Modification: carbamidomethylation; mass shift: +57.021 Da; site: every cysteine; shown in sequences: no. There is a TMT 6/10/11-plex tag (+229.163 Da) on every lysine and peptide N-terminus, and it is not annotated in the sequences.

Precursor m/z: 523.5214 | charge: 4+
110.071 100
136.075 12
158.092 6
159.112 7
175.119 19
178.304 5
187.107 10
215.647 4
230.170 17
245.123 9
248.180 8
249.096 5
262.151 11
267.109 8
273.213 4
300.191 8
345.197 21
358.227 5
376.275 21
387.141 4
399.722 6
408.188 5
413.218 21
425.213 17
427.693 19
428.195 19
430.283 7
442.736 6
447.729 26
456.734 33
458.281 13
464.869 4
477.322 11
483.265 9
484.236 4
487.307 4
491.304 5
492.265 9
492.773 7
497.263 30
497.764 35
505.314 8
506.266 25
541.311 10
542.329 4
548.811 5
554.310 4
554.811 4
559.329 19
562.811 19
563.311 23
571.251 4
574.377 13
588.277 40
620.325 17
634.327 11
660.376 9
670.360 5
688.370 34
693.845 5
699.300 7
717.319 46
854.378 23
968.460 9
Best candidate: DITEHSVLIHEYYSR (99%)
Modified residues: only the fixed ones
Chemical formula: C91[13C]4H144N23[15N]O29
Calculated monoisotopic mass: 2090.0636 Da
Error: -3.4 ppm
Cleavage: one end was not made by the enzyme
Order taken from the database: none
Identified fragments: imm. H 110.071; imm. Y 136.075; y1-NH3 158.092; SV-CO internal 159.112; y1 175.119; SV internal 187.107; intact tag 230.170; y2-NH3 245.123; EH-H2O internal 249.096; y2 262.151; EH internal 267.109; SVL internal 300.191; b1 345.197; y3-NH3 408.188; b5++ 413.218; y3 425.213; y6++ 427.693; y6++ isotope 428.195; a2 430.283; b6-H2O++ 447.729; b6++ 456.734; b2 458.281; y7++ 484.236; b7-H2O++ 497.263; b7-H2O++ isotope 497.764; b7++ 506.266; b3 559.329; b8++ 562.811; b8++ isotope 563.311; y4-NH3 571.251; y4 588.277; a4 660.376; b4-H2O 670.360; b4 688.370; y11-NH3++ 693.845; y5 717.319; y6 854.378

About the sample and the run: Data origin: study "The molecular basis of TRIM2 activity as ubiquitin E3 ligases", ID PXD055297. Species in the dataset: Homo sapiens and Mus musculus. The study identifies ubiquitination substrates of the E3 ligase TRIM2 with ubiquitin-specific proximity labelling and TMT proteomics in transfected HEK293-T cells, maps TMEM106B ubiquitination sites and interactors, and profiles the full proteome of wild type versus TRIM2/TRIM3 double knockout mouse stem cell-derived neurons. Experimental condition: method: TMT isobaric labelling, high pH reversed-phase fractionation, nanoLC-MS/MS DDA; fraction: fraction 10. Enzymatic digestion was performed using trypsin. How were the ions fragmented? By HCD.